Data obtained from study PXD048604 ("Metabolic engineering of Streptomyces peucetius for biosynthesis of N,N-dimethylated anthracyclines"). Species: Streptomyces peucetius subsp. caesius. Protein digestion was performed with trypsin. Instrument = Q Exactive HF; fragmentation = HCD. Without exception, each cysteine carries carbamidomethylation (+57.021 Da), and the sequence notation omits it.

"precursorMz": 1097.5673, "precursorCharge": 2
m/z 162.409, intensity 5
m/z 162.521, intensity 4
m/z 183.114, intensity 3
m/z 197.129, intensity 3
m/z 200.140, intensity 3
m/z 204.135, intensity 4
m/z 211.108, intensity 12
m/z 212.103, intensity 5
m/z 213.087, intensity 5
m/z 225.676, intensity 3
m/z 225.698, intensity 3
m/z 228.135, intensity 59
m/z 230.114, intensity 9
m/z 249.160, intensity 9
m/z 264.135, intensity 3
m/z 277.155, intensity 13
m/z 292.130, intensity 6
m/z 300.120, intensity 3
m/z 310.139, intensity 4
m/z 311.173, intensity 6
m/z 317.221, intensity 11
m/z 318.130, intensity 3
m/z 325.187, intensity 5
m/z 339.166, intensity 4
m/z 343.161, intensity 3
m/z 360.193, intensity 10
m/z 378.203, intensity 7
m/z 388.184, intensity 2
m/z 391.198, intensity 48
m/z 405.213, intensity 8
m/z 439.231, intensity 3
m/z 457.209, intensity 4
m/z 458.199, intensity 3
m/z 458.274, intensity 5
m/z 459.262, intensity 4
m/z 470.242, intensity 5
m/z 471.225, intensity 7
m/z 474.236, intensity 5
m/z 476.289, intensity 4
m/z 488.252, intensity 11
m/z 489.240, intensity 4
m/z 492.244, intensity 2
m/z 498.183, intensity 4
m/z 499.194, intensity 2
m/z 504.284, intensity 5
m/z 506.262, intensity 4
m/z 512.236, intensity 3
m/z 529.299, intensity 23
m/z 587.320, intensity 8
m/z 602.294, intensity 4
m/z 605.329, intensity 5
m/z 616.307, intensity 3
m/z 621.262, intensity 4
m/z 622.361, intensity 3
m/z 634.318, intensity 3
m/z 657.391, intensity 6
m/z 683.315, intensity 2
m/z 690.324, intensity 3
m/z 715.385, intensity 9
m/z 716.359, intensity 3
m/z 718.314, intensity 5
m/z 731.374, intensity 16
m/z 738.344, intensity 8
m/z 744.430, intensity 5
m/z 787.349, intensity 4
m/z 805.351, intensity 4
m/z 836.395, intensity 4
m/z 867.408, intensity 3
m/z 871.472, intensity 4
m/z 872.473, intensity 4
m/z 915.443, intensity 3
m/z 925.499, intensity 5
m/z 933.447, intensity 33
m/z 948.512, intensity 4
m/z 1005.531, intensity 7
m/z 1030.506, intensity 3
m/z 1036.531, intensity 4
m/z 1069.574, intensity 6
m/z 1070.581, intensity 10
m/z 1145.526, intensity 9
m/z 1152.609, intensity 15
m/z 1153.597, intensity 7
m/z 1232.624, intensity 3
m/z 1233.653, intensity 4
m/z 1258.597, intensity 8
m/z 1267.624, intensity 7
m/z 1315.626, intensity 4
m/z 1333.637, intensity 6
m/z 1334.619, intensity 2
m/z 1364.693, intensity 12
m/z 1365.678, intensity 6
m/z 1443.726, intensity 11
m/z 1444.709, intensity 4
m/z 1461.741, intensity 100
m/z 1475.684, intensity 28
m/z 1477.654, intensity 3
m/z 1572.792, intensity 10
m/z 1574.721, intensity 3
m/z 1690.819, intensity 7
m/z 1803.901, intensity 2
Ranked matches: {"VQYLTQPPDFGGFSKPDLGK": 0.99}
PTMs: none; Formula: C102H152N24O30; Share of listed intensity explained: 61%; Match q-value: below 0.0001; Protein match: BMP family ABC transporter substrate-binding protein (OGH68_22815, A0ABY6IAH3); Position in protein: 200-219; Species: Streptomyces peucetius; Order not shown by the fragments: V1-Q2, G12-F13, P16-D17, G19-K20
What each peak is: a2 (200.140) | y2 (204.135) | b2-NH3 (211.108) | int(TQ-H2O) (212.103) | int(PD) (213.087) | b2 (228.135) | int(TQ) (230.114) | int(YL-CO) (249.160) | int(QY-CO) (264.135) | int(YL) (277.155) | int(QY) (292.130) | int(PPD) (310.139) | y3 (317.221) | int(YLT-H2O) (360.193) | int(YLT) (378.203) | b3 (391.198) | int(QYL) (405.213) | int(PPDF) (457.209) | a4 (476.289) | b4 (504.284) | int(QYLT) (506.262) | y5 (529.299) | b5-H2O (587.320) | b5 (605.329) | y12^2+ (634.318) | y6 (657.391) | b6-H2O (715.385) | b6-NH3 (716.359) | y14^2+ (731.374) | y7 (744.430) | y9 (948.512) | y10 (1005.531) | y11 (1152.609) | y12 (1267.624) | y13 (1364.693) | y14-H2O (1443.726) | y14-NH3 (1444.709) | y14 (1461.741) | y15-NH3 (1572.792) | y16 (1690.819) | y17 (1803.901)